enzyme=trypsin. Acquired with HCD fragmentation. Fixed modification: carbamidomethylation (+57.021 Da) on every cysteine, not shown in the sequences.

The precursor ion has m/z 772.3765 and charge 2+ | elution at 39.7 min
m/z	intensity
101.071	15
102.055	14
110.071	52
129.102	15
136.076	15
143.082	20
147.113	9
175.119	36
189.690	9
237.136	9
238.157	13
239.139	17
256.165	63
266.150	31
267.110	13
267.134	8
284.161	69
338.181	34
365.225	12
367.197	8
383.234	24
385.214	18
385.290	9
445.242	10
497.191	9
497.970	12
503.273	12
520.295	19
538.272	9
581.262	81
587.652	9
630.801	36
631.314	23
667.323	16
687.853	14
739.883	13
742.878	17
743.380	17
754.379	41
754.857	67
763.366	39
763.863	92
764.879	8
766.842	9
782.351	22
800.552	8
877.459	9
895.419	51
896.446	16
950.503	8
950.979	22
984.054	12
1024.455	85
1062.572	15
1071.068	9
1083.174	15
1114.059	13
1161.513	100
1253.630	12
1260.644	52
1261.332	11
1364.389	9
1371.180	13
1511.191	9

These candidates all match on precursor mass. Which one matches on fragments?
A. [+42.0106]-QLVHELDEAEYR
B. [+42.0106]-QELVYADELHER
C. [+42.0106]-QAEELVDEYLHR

A = [+42.0106]-QLVHELDEAEYR.

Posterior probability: 0.99
Annotation: [(175.119, "y1"), (338.181, "y2"), (538.272, "y4"), (895.419, "y7"), (1024.455, "y8"), (1161.513, "y9"), (581.262, "y9²⁺"), (630.801, "y10²⁺"), (284.161, "b2"), (383.234, "b3"), (520.295, "b4"), (266.150, "b2-H2O"), (267.134, "b2-NH3"), (365.225, "b3-H2O"), (631.314, "b5-H2O"), (143.082, "a1"), (256.165, "a2"), (763.366, "precursor-H2O²⁺"), (763.863, "precursor-NH3²⁺"), (237.136, "int VH"), (267.110, "int HE"), (101.071, "imm. Q"), (102.055, "imm. E"), (110.071, "imm. H"), (136.076, "imm. Y")]